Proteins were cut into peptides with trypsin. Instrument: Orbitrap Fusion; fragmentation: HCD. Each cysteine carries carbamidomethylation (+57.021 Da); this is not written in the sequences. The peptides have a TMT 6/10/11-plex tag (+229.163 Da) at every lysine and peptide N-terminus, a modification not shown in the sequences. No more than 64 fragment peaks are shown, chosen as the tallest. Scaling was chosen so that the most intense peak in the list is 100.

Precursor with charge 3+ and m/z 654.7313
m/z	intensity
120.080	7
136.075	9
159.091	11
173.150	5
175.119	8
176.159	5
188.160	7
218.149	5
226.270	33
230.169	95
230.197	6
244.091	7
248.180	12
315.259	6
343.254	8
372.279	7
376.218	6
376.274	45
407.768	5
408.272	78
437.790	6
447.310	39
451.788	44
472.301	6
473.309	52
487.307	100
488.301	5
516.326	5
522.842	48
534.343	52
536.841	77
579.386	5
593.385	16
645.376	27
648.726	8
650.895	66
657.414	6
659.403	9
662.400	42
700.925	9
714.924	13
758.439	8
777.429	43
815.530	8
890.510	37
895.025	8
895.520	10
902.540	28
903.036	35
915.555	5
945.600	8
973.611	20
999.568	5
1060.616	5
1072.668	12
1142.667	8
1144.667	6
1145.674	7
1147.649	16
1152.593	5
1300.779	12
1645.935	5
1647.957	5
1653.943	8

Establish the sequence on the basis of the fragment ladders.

Precursor: m/z 654.7313; charge: 3+; neutral mass: 1961.172 Da.

y ions: C-terminus first, starting mass water plus a proton (19.018):
y1 376.274: +357.256 = K(+229.16)
y2 447.310: +71.036 = A
y3 534.343: +87.033 = S
y4 662.400: +128.057 = Q
y5 777.429: +115.029 = D
y6 890.510: +113.081 = L/I
y8 1060.616: +170.106 = a gap that fits A + V, or G + L/I (order open)
y9 1147.649: +87.033 = S
Going from the last y ion to the whole peptide (MH+): 814.53 = residues left unassigned

The b-ion series, read from the N-terminus, with a start of 1.007 (one proton):
b1 343.254: +342.247 = L/I with the terminal +229.16
b3 815.530: +472.276 = a gap that fits D + K(+229.16) (order open)
b5 973.611: +158.081 = a gap that fits A + S, or G + T (order open)
b6 1072.668: +99.057 = V
b8 1300.779: +228.111 = a gap that fits D + L/I, or E + V, or M + P (order open)

The complement of y 1060.616 lies 71.04 from b 973.611: A

Result: L[472.276]SAVLDQSAK, incomplete where a mass is shown. L stands for leucine or isoleucine, which have the same mass.

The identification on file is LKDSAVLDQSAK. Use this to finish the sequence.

Gap 472.276 -> K(tmt)D (472.285)
Calculated mass 1961.177 Da; observed 1961.172 Da.

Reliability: firm
Peak assignments:
- y1, 376.27
- y2, 447.31
- y3, 534.34
- y4, 662.40
- y5, 777.43
- y6, 890.51
- y8, 1060.62
- y9, 1147.65
- b1, 343.25
- b3, 815.53
- b3^2, 408.27
- b4^2, 451.79
- b5, 973.61
- b5^2, 487.31
- b6, 1072.67
- b6^2, 536.84
- b7^2, 593.39
- b8, 1300.78
- b8^2, 650.90
- b9^2, 714.92
- b10^2, 758.44
- y3-18, 516.33
- y4-17, 645.38
- a1, 315.26
- precursor-18^3, 648.73
- int(DQ), 244.09
- cleaved tag, 230.17